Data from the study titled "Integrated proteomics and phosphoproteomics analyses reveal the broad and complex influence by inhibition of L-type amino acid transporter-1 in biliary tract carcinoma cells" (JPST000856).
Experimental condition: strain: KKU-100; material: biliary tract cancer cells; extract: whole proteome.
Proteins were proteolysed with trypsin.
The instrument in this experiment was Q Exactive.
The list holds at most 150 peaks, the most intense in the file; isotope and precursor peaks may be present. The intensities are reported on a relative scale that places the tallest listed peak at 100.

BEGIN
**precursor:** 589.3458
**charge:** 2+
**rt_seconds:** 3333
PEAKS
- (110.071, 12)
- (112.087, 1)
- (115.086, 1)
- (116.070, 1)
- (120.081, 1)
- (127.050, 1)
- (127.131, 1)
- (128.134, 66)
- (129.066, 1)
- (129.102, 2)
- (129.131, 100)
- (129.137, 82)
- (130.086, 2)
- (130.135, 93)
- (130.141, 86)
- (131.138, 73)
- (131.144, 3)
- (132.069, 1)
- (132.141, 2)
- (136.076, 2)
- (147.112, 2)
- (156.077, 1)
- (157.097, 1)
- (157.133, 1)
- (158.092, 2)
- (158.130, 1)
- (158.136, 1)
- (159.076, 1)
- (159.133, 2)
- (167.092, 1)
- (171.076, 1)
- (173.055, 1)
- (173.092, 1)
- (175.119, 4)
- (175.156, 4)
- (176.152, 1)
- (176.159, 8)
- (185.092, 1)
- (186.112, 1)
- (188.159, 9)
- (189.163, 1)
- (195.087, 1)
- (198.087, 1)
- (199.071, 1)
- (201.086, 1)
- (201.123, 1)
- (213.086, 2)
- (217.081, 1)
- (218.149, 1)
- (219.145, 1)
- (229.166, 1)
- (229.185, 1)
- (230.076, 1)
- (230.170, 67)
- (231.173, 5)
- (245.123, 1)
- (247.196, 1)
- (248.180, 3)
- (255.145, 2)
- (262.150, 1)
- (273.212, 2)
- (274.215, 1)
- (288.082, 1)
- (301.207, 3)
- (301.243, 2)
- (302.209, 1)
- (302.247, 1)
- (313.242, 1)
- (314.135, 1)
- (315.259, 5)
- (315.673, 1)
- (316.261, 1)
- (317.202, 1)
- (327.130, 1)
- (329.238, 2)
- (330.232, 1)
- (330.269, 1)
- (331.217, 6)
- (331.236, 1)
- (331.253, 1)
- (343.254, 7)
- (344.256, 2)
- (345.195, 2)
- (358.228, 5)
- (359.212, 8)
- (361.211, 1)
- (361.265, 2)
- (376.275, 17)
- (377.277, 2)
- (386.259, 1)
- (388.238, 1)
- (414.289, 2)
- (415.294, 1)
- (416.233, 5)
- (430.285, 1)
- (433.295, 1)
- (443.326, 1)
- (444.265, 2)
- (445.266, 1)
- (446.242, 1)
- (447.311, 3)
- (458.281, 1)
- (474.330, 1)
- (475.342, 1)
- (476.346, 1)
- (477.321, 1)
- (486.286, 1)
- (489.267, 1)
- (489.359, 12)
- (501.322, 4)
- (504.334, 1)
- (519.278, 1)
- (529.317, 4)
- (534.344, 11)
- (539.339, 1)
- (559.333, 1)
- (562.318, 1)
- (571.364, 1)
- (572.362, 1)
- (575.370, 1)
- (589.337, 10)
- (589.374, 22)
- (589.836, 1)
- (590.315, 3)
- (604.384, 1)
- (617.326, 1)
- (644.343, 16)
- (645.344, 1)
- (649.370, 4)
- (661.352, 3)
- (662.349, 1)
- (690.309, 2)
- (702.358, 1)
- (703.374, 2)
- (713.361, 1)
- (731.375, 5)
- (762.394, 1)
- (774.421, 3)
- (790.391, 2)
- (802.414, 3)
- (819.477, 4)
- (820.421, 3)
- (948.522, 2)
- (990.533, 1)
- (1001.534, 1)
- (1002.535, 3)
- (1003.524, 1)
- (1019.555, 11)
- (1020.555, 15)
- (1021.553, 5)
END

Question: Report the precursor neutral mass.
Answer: In daltons, 1176.677, from (m/z − 1.00728) × 2.

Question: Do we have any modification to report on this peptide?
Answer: Yes. Modification list: a TMT 6/10/11-plex tag on the N-terminus and a TMT 6/10/11-plex tag on K7.

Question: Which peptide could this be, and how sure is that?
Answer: (tmt)-EGLDSAK(tmt)
Probability: 0.99

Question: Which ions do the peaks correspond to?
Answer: 127.131 reporter; 128.134 reporter; 129.131 reporter; 129.137 reporter; 130.135 reporter; 130.141 reporter; 131.138 reporter; 131.144 reporter; 132.141 reporter 13C; 230.170 tag ion; 231.173 tag ion 13C; 331.217 a1; 359.212 b1; 376.275 y1; 377.277 y1 13C; 388.238 a2; 416.233 b2; 430.285 y2-NH3; 447.311 y2; 501.322 a3; 529.317 b3; 534.344 y3; 644.343 b4; 645.344 b4 13C; 649.370 y4; 713.361 b5-H2O; 731.375 b5; 774.421 a6; 802.414 b6; 819.477 y6

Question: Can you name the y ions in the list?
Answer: y1, y2, y3, y4 and y6.

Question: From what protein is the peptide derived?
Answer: Tyrosine--tRNA ligase, mitochondrial (YARS2, Q9Y2Z4), residues 361 to 367.

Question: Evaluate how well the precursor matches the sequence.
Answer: The error is +1.2 ppm relative to the theoretical m/z of 589.3451.